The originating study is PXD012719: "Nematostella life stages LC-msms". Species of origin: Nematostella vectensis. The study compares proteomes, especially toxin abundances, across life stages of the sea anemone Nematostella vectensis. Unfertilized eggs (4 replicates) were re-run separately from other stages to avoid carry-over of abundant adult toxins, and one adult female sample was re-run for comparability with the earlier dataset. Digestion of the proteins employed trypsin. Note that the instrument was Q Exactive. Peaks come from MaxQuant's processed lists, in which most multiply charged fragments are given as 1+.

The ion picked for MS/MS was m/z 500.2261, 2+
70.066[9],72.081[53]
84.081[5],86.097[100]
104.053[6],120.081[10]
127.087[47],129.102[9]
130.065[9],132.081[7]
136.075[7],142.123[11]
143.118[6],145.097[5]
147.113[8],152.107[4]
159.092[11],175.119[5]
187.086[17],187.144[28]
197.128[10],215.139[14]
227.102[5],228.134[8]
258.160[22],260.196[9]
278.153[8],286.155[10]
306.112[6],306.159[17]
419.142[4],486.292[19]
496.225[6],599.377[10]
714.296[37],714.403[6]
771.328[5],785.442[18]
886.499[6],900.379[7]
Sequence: VWSMSMMK
ID confidence: 99%
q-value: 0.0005 | Protein: Coatomer subunit beta' (NEMVEDRAFT_v1g239070, A7RL77) | Neutral mass: 998.438 Da
Identified fragments: 72.081 immonium V, 84.081 immonium K-NH3, 104.053 immonium M, 129.102 y1-H2O, 147.113 y1, 159.092 immonium W, 258.160 a2, 278.153 y2, 286.155 b2, 306.112 internal-SMS, 496.225 y4, 714.296 y6, 900.379 y7